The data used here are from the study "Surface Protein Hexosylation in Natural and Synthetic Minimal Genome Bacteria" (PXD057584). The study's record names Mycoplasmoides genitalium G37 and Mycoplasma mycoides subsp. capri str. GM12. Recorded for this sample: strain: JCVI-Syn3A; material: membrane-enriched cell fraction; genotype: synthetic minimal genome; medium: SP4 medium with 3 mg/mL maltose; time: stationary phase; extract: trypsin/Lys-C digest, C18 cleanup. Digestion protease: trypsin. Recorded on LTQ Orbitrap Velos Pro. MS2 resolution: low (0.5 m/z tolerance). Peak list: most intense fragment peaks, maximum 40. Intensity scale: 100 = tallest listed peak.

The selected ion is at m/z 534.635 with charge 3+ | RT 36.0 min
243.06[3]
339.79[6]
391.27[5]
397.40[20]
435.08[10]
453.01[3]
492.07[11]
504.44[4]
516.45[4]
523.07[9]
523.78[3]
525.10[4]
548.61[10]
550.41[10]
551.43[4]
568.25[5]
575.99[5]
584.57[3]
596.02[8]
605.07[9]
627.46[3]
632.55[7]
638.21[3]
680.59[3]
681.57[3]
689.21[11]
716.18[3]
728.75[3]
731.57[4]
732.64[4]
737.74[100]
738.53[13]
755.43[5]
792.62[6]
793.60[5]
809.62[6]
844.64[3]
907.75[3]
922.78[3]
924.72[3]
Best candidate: KPLEIVEDKDFLR
Estimated probability: 0.99
PTMs: none
Chemical formula: C73H120N18O22
Theoretical neutral mass: 1600.8825 Da
Source protein: Energy-coupling factor transporter ATP-binding protein EcfA1 (ecfA1, Q6MSQ1)
Position in protein: 357-369
Neutral mass: 1600.883 Da
Cleavage: one end was not made by the enzyme
Annotation: 397.40: y6++, 435.08: y3, 492.07: y12+++, 550.41: y4, 551.43: y4 13C, 584.57: b10++, 632.55: y10++, 680.59: b6, 689.21: y11++, 737.74: y12++, 809.62: b7, 924.72: b8